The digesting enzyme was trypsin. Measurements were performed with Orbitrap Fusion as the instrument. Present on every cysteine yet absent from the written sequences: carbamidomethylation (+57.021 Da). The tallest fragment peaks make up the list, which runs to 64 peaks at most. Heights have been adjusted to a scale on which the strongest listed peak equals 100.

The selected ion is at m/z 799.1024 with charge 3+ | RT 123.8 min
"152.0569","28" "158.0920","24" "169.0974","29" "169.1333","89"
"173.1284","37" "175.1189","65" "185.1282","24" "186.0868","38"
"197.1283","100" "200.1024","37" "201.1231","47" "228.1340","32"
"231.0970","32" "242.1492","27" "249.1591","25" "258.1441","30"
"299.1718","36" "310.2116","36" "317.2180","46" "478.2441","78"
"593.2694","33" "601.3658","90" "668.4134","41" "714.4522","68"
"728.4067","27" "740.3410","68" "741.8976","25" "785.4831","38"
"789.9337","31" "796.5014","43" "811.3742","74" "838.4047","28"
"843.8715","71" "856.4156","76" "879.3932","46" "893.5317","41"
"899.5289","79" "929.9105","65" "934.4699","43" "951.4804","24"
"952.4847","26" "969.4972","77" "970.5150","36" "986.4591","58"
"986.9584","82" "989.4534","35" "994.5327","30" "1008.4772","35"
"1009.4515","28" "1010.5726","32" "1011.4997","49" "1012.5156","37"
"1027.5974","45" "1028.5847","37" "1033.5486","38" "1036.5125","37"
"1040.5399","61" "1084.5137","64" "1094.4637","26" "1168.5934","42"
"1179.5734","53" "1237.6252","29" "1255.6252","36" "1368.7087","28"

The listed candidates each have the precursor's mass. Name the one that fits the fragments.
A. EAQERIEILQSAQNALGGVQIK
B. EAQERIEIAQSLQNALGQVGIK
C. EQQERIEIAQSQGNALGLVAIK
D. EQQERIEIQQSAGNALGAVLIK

Select B (EAQERIEIAQSLQNALGQVGIK).

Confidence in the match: 0.99
Assigned peaks: 242.1492 [int ALG] | 299.1718 [int NAL] | 317.2180 [y3+] | 601.3658 [y6+] | 714.4522 [y7+] | 785.4831 [y8+] | 838.4047 [b7-H2O+] | 856.4156 [b7+] | 899.5289 [y9+] | 951.4804 [b8-H2O+] | 952.4847 [b8-H2O+ 13C] | 969.4972 [b8+] | 1040.5399 [b9+] | 1168.5934 [b10+] | 1237.6252 [b11-H2O+] | 1255.6252 [b11+] | 1368.7087 [b12+]